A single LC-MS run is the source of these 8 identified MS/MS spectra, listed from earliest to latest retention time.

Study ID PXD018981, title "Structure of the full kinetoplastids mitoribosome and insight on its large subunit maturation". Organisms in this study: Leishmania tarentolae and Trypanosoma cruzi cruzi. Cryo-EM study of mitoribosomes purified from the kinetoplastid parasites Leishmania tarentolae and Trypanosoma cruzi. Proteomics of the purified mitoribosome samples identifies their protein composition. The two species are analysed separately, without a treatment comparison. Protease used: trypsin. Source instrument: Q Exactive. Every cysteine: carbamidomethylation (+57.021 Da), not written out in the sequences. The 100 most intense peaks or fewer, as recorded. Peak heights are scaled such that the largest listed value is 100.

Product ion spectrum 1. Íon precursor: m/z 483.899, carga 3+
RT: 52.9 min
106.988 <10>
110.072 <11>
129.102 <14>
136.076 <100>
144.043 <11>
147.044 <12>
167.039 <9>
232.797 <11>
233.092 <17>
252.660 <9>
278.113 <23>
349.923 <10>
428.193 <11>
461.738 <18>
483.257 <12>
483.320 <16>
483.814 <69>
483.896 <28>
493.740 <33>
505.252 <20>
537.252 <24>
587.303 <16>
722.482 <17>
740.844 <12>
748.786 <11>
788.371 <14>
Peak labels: 110.072 imm(H); 136.076 imm(Y); 278.113 b2; 461.738 y8-CH4SO^2; 483.896 p^3; 493.740 y8^2; 537.252 y9^2; 788.371 y6
Proposed sequence: YNVSPTHM(ox)SLRE - 90%
Chemical formula: C61H96N18O21S | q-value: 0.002 | From protein: Uncharacterized protein (C3747_18g1345c, A0A2V2XAL5) | Protein positions: 99-110 | Species: Trypanosoma cruzi | Measured neutral mass: 1448.675 Da

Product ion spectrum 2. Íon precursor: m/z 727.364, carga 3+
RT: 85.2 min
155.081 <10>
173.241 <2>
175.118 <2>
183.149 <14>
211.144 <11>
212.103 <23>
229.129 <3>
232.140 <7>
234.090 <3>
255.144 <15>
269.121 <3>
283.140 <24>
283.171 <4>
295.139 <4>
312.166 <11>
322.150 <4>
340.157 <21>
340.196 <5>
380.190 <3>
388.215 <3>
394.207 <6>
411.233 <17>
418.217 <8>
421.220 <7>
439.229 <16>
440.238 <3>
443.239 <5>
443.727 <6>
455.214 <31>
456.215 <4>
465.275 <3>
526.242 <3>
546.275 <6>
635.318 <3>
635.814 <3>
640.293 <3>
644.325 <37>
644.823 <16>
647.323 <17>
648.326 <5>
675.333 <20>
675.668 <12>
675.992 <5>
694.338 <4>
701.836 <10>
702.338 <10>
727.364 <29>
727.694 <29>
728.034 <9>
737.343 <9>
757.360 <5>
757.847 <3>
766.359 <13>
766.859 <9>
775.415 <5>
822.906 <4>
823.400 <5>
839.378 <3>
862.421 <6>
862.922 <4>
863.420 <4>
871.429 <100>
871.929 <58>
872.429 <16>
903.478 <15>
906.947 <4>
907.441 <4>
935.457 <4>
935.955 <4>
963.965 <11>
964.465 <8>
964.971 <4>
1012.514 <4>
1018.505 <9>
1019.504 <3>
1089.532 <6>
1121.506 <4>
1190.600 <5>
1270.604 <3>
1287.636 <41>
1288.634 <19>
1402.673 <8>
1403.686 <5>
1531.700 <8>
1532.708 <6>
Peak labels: 155.081 internal-GP; 175.118 y1; 183.149 internal-PI-CO; 211.144 internal-PI; 212.103 internal-GPG; 232.140 y2; 283.140 internal-PGGA; 380.190 internal-PGGAP; 388.215 y6^2; 411.233 a6; 418.217 y3; 421.220 b6-H2O; 439.229 b6; 443.239 y7-H2O^2; 443.727 y7-NH3^2; 455.214 internal-PIED; 456.215 internal-PIED 13C; 546.275 y4; 635.318 y11-H2O^2; 635.814 y11-H2O^2 13C; 644.325 y11^2; 644.823 y11^2 13C; 647.323 y5; 648.326 y5 13C; 675.333 y19^3; 675.668 y19^3 13C; 694.338 y20^3; 701.836 y12^2; 702.338 y12^2 13C; 727.364 p^3; 727.694 p^3 13C; 728.034 p^3 13C2; 757.360 y13-H2O^2; 757.847 y13-NH3^2; 766.359 y13^2; 766.859 y13^2 13C; 775.415 y6; 822.906 y14^2; 862.421 y15-H2O^2; 862.922 y15-H2O^2 13C; 863.420 y15-H2O^2 13C2; 871.429 y15^2; 871.929 y15^2 13C; 872.429 y15^2 13C2; 903.478 y7; 906.947 y16^2; 907.441 y16^2 13C; 935.457 y17^2; 935.955 y17^2 13C; 963.965 y18^2; 964.465 y18^2 13C; 964.971 y18^2 13C2; 1018.505 y8; 1019.504 y8 13C; 1089.532 y9; 1190.600 y10; 1270.604 y11-NH3; 1287.636 y11; 1288.634 y11 13C; 1402.673 y12; 1403.686 y12 13C; 1531.700 y13; 1532.708 y13 13C
Proposed sequence: VGPGGAPIEDPTADQKTQWGR - 99%
Chemical formula: C94H146N28O32 | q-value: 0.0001 | Measured neutral mass: 2179.070 Da

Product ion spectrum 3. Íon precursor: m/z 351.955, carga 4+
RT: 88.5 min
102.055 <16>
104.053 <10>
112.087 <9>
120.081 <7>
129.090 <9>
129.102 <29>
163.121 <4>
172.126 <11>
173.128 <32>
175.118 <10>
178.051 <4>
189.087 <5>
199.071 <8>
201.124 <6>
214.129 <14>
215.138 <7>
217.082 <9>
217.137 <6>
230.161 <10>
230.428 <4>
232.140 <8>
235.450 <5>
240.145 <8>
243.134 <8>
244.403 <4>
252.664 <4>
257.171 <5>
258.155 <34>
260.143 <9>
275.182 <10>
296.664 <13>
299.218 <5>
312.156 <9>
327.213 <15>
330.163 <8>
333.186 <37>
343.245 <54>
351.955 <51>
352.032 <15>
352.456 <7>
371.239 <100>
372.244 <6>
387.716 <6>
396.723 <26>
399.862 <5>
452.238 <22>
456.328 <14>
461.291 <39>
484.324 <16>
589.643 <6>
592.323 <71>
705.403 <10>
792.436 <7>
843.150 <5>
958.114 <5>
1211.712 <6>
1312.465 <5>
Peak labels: 102.055 imm(E); 104.053 imm(M); 112.087 imm(R-NH3); 173.128 internal-SI-CO; 175.118 y1; 189.087 internal-ES-CO; 199.071 internal-ES-H2O; 201.124 internal-SI; 214.129 y2-H2O; 215.138 internal-TI; 217.082 internal-ES; 230.161 a2; 232.140 y2; 240.145 b2-H2O; 243.134 internal-IE; 258.155 b2; 260.143 internal-MK; 296.664 y5^2; 312.156 internal-IES-H2O; 330.163 internal-IES; 333.186 y3; 343.245 a3; 351.955 p^4; 371.239 b3; 372.244 b3 13C; 387.716 y7-H2O^2; 396.723 y7^2; 452.238 y8-H2O^2; 456.328 a4; 484.324 b4; 592.323 y5; 705.403 y6; 792.436 y7
Proposed sequence: RTIIESIMKTGR - 99%
Chemical formula: C59H109N19O18S | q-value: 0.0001 | From protein: Pyruvate dehydrogenase E1 component subunit beta (C3747_20g79, A0A2V2XA32) | Protein positions: 266-277 | Species: Trypanosoma cruzi | Measured neutral mass: 1403.791 Da

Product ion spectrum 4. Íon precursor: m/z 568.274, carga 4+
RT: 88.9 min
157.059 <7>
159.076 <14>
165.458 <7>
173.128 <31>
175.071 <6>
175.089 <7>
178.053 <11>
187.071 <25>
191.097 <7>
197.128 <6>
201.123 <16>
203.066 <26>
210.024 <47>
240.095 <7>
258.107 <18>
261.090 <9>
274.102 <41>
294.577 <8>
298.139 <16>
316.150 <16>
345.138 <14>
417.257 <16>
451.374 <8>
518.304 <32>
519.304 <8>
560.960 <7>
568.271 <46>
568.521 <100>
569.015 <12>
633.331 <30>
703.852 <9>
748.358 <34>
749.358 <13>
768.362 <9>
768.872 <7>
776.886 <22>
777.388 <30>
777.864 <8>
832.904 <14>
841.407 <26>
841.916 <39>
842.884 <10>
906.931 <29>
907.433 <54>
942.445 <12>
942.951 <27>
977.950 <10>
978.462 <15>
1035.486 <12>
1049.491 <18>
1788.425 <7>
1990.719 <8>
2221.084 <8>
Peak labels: 159.076 internal-TG; 173.128 a2; 175.071 internal-SD-CO; 187.071 internal-DA; 201.123 b2; 203.066 internal-SD; 258.107 internal-DAA; 261.090 internal-ME; 274.102 internal-SDA; 298.139 b3-H2O; 316.150 b3; 345.138 internal-SDAA; 417.257 y4; 518.304 y5; 519.304 y5 13C; 568.271 p^4; 568.521 p^4 13C; 633.331 y6; 748.358 y7; 749.358 y7 13C; 768.362 y14-NH3^2; 776.886 y14^2; 777.388 y14^2 13C; 832.904 y15-NH3^2; 841.407 y15^2; 841.916 y15^2 13C; 906.931 y16^2; 907.433 y16^2 13C; 942.445 y17^2; 1035.486 y19^2; 1049.491 y10
Proposed sequence: LSDAAMEFTRVDSVDDTGGRK - 99%
Chemical formula: C93H152N28O36S | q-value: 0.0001 | Measured neutral mass: 2269.067 Da

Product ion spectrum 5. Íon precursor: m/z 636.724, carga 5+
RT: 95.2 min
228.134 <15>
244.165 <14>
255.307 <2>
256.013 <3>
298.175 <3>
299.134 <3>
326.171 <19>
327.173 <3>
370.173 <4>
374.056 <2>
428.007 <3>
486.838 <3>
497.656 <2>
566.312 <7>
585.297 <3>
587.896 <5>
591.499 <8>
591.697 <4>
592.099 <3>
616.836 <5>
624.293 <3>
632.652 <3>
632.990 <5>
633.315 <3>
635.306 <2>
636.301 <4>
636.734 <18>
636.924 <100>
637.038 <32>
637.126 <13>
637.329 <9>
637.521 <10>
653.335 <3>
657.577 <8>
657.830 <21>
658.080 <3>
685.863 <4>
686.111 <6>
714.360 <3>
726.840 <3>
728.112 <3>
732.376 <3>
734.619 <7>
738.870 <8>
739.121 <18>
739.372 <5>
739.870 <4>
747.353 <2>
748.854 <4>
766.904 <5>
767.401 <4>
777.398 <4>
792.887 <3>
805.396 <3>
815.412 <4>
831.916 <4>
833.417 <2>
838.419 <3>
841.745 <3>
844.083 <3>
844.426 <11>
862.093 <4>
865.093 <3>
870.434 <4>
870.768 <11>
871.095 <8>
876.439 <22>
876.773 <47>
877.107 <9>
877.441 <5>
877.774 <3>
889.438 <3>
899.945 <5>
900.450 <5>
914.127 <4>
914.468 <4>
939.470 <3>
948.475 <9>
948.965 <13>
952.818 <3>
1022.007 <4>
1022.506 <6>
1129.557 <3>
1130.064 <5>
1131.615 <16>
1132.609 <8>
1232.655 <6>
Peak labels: 228.134 b2; 244.165 y2; 298.175 internal-LPS; 299.134 internal-PSN; 326.171 internal-IPD; 327.173 internal-IPD 13C; 370.173 internal-PSNA; 566.312 y10^2; 585.297 internal-PSNASK; 616.836 y11^2; 632.652 y16^3; 632.990 y16^3 13C; 633.315 p-NH3^5; 766.904 y13^2; 767.401 y13^2 13C; 815.412 b15-H2O^2; 833.417 b8-H2O; 844.083 y22^3; 876.439 y23^3; 876.773 y23^3 13C; 877.107 y23^3 13C2; 877.441 y23^3 13C3; 899.945 y15^2; 900.450 y15^2 13C; 914.127 y24^3; 914.468 y24^3 13C; 939.470 y16-H2O^2; 948.475 y16^2; 1022.007 y17^2; 1022.506 y27^3; 1129.557 y19^2; 1130.064 y19^2 13C; 1131.615 y10; 1132.609 y10 13C; 1232.655 y11
Proposed sequence: NIPDLPSNASKFPHEYHTPTSRFPTTPK - 90%
Chemical formula: C144H215N39O43 | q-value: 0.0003 | Measured neutral mass: 3178.584 Da

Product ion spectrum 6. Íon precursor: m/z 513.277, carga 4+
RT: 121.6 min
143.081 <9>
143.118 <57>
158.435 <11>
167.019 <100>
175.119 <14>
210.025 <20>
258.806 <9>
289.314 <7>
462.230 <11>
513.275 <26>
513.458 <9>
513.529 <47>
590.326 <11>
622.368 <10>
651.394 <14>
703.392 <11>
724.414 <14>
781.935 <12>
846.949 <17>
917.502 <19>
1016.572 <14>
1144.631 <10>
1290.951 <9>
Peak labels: 143.118 a2; 175.119 y1; 462.230 y4; 513.275 p^4; 513.529 p^4 13C; 590.326 y5; 622.368 y11^2; 724.414 y13^2; 781.935 y14^2; 917.502 y8; 1016.572 y9
Proposed sequence: AVSTEDGFVKVLVDKATDR - 90%
Chemical formula: C89H148N24O31 | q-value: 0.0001 | Measured neutral mass: 2049.079 Da

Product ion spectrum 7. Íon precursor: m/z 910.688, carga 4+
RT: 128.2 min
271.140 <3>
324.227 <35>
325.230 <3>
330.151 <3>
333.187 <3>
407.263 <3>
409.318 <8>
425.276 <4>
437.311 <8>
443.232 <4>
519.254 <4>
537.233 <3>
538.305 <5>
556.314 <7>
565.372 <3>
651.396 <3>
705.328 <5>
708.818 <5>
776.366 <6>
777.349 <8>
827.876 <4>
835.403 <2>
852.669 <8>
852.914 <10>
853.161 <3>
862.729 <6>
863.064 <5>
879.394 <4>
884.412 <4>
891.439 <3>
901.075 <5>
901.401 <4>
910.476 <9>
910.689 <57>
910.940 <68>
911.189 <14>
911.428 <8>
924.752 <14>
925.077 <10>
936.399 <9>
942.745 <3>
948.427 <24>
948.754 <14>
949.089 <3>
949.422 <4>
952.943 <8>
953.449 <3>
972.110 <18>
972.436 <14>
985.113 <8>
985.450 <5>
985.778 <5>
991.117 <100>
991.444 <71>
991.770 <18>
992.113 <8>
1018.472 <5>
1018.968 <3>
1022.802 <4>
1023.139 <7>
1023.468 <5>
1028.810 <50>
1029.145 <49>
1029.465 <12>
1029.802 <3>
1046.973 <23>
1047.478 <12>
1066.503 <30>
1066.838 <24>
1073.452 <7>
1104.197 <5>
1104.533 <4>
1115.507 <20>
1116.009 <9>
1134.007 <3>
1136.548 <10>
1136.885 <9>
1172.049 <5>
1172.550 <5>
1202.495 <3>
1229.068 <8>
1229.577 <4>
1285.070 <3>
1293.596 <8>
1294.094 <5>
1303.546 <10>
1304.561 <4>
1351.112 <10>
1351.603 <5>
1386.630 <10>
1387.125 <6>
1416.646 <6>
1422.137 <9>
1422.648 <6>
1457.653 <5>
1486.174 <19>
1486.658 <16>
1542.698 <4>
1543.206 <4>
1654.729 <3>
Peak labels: 271.140 internal-GAAA; 324.227 internal-PLL; 325.230 internal-PLL 13C; 330.151 b3; 333.187 y3; 437.311 internal-PLLI; 443.232 b4; 519.254 y5; 537.233 y9^2; 538.305 b5-H2O; 556.314 b5; 565.372 internal-PLLIGA; 651.396 b6-H2O; 705.328 y6; 708.818 y12^2; 776.366 y7; 777.349 y13^2; 827.876 y14^2; 852.669 y31^4; 852.914 y31^4 13C; 853.161 y31^4 13C2; 862.729 y22^3; 863.064 y22^3 13C; 884.412 y15^2; 901.075 y23^3; 910.689 p^4; 910.940 p^4 13C; 911.189 p^4 13C2; 924.752 y24^3; 936.399 y8; 948.427 y25^3; 948.754 y25^3 13C; 949.089 y25^3 13C2; 949.422 y25^3 13C3; 952.943 y16^2; 953.449 y16^2 13C; 972.110 y26^3; 972.436 y26^3 13C; 991.117 y27^3; 991.444 y27^3 13C; 991.770 y27^3 13C2; 992.113 y27^3 13C3; 1018.472 y17^2; 1018.968 y17^2 13C; 1028.810 y28^3; 1029.145 y28^3 13C; 1046.973 y18^2; 1047.478 y18^2 13C; 1066.503 y29^3; 1066.838 y29^3 13C; 1073.452 y9; 1104.197 y30^3; 1104.533 y30^3 13C; 1115.507 y19^2; 1116.009 y19^2 13C; 1136.548 y31^3; 1136.885 y31^3 13C; 1172.049 y20^2; 1172.550 y20^2 13C; 1202.495 y10; 1229.068 y21^2; 1229.577 y21^2 13C; 1285.070 y22-NH3^2; 1293.596 y22^2; 1294.094 y22^2 13C; 1303.546 y11; 1304.561 y11 13C; 1351.112 y23^2; 1351.603 y23^2 13C; 1386.630 y24^2; 1387.125 y24^2 13C; 1416.646 y12; 1422.137 y25^2; 1422.648 y25^2 13C; 1457.653 y26^2; 1486.174 y27^2; 1542.698 y28^2; 1543.206 y28^2 13C; 1654.729 y14
Proposed sequence: TMPLLIGAAADENLHGMHLTHLTEHCAWGESAR - 99%
Chemical formula: C156H243N47O48S3 | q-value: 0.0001 | Measured neutral mass: 3638.723 Da

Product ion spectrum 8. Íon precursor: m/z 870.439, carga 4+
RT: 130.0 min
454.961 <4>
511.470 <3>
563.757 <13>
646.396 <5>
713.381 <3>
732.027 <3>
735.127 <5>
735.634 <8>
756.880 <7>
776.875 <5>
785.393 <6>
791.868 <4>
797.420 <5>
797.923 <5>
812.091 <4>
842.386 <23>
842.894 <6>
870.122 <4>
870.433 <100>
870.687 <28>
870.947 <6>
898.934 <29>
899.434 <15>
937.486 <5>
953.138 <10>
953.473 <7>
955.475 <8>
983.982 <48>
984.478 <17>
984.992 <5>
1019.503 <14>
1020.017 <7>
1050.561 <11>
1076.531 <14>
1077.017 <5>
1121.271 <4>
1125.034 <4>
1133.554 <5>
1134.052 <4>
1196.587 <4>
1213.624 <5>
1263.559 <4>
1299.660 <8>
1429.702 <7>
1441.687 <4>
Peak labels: 563.757 y9^2; 646.396 b6; 756.880 b14^2; 776.875 b15-NH3^2; 785.393 b15^2; 791.868 y13^2; 842.386 y14^2; 842.894 y14^2 13C; 870.433 p^4; 870.687 p^4 13C; 898.934 y15^2; 899.434 y15^2 13C; 955.475 y16^2; 983.982 y17^2; 984.478 y17^2 13C; 1019.503 y18^2; 1050.561 b10; 1076.531 y19^2; 1125.034 y20-NH3^2; 1133.554 y20^2; 1134.052 y20^2 13C; 1213.624 b11
Proposed sequence: LKGPHISPGYYNNAGLLTELVDERGFCNTSR - 90%
Chemical formula: C152H236N44O48S | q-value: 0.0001 | Measured neutral mass: 3477.727 Da